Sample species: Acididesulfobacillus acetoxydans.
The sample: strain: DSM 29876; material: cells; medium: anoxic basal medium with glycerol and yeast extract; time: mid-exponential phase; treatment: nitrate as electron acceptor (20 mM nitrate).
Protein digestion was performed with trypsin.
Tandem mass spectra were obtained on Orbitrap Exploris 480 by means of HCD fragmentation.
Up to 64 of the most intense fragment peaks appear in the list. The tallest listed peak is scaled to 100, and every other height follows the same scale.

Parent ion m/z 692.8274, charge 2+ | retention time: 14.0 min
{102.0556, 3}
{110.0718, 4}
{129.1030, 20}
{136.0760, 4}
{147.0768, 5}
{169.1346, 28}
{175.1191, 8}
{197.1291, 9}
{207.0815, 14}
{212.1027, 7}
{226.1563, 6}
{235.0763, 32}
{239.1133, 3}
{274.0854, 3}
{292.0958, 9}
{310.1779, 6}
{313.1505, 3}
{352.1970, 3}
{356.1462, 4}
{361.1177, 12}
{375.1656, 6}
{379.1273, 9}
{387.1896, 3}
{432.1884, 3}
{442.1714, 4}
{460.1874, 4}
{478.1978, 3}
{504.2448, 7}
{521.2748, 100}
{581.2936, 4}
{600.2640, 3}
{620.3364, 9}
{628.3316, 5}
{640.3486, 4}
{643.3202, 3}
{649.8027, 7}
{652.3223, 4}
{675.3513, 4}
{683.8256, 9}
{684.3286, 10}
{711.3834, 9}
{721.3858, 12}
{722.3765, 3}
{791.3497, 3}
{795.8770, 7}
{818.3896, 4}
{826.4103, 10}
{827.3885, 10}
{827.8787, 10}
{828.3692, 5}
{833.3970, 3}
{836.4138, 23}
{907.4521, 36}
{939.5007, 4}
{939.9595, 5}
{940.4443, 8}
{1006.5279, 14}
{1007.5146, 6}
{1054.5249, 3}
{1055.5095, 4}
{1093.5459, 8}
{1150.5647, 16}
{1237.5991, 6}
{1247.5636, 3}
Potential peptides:
  M[Oxidation]SGSVADTVPNYK | 99%
Modifications: oxidation on M1; Elemental formula: C58H93N15O22S; Matched intensity: 72%; Bond coverage: 10 of 12; Taxon: Acididesulfobacillus acetoxydans; Order not shown by the fragments: P10-N11, Y12-K13
Identified fragments:
ion	m/z
y1-H2O	129.10
Imm-Y	136.08
internal-VP-CO	169.13
internal-VP	197.13
a2	207.08
internal-PN	212.10
b2	235.08
b3-H2O	274.09
b3	292.10
y2	310.18
y6-H2O++	352.20
b4-H2O	361.12
internal-PNY	375.17
b4	379.13
internal-VADT	387.19
b5-H2O	460.19
b5	478.20
y4-NH3	504.24
y4	521.27
b7-CH4SO	600.26
y5	620.34
prec-H2O++	683.83
prec-H2O++ M+1	684.33
y6	721.39
y7-H2O	818.39
y7	836.41
y8	907.45
y9	1006.53
y10	1093.55
y11	1150.56
y12	1237.60